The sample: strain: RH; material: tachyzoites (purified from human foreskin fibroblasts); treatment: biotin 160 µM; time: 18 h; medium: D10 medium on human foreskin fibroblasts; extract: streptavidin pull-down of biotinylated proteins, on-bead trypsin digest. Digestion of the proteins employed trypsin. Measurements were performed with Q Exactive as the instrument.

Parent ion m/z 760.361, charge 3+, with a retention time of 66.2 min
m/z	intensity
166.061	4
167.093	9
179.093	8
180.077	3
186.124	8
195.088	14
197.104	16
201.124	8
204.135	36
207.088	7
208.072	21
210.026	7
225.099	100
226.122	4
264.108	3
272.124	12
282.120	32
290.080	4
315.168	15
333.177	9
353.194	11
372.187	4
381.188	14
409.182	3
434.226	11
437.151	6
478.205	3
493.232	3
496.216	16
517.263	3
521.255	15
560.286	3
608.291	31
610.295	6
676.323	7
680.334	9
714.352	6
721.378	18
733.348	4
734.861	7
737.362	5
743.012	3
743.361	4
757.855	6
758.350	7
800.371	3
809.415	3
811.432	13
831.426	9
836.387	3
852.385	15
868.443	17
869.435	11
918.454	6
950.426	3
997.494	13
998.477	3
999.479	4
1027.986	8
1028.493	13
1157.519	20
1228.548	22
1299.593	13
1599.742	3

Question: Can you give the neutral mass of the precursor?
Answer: 2278.061 Da, which is the difference m/z − 1.00728 multiplied by 3.

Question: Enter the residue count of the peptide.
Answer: Residue count: 22.

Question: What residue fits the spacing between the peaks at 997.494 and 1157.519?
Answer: The gap is 160.025, which matches cysteine (C) with carbamidomethylation, residue mass 160.031.

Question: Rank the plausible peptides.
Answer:
  SHGVDIAGDKAAC(+57.02)EFLSSTEGK 0.99

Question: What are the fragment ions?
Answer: 225.099 -> b2; 204.135 -> y2; 282.120 -> b3; 608.291 -> y6; 1228.548 -> y11; 1157.519 -> y10; 721.378 -> y7; 868.443 -> y8; 197.104 -> a2; 496.216 -> b5; 521.255 -> y5; 315.168 -> y3-H2O; 852.385 -> b9; 195.088 -> int(HG); 381.188 -> b4; 1299.593 -> y12; 997.494 -> y9; 1028.493 -> y20^2 M+1; 272.124 -> int(GVD); 353.194 -> a4; 434.226 -> y4; 333.177 -> y3; 680.334 -> b7; 167.093 -> y3^2; 1027.986 -> y20^2; 186.124 -> y2-H2O; 201.124 -> int(LS); 207.088 -> b2-H2O; 437.151 -> int(C(+57.02)EF); 714.352 -> y13^2; 737.362 -> b8; 290.080 -> int(C(+57.02)E); 372.187 -> int(AGDK); 999.479 -> y19^2; 478.205 -> b5-H2O; 836.387 -> b16^2; 409.182 -> int(HGVD); 800.371 -> y15^2; 1599.742 -> y15; 264.108 -> b3-H2O; 517.263 -> b11-H2O^2

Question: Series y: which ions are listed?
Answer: y2, y3, y4, y5, y6, y7, y8, y9, y10, y11, y12, y13, y15, y19 and y20.

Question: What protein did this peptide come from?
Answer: Acetyl-CoA carboxylase ACC1 (TGVEG_221320, B9QH60), residues 2548 to 2569; the same sequence is also encoded elsewhere (other genes: 1).